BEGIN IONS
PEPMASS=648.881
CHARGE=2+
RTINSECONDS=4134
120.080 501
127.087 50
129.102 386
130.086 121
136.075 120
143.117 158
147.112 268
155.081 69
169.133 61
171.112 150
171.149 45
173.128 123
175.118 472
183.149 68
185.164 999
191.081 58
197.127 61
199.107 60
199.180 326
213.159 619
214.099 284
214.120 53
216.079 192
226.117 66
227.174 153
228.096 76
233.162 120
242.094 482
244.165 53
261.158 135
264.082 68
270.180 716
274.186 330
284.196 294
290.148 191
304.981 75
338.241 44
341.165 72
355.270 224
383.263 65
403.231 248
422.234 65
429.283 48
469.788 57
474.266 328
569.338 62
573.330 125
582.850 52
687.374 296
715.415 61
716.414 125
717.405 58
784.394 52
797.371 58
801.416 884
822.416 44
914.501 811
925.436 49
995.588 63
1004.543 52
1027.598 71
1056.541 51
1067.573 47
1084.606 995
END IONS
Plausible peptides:
- VLGLLNNVAEVR, almost certain
PTMs: none; Chemical formula: C57H101N17O17; Monoisotopic mass: 1295.7561 Da; Share of listed intensity explained: 64%; Protein match: Protein zyg-11 homolog A (Zyg11a, A2BFL2); Location: 499-510; Order not fixed by the main ion series: V1-L2
Ions assigned:
mz,ion
143.117,LG-CO internal
171.112,LG internal
175.118,y1
185.164,a2
199.180,LL-CO internal
213.159,b2
214.120,NV internal
227.174,LL internal
270.180,b3
274.186,y2
284.196,LGL internal
355.270,a4
383.263,b4
403.231,y3
474.266,y4
573.330,y5
687.374,y6
784.394,y7-NH3
801.416,y7
914.501,y8
1067.573,y10-NH3
1084.606,y10

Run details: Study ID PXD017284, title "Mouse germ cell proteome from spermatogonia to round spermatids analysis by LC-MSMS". Species of origin: Mus musculus. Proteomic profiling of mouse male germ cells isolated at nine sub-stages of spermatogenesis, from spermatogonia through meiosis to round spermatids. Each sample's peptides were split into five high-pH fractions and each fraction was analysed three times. Sample conditions: material: male germ cells; fraction: fraction 5. Peptides were generated by digestion with trypsin. Which instrument and fragmentation? Q Exactive HF and HCD.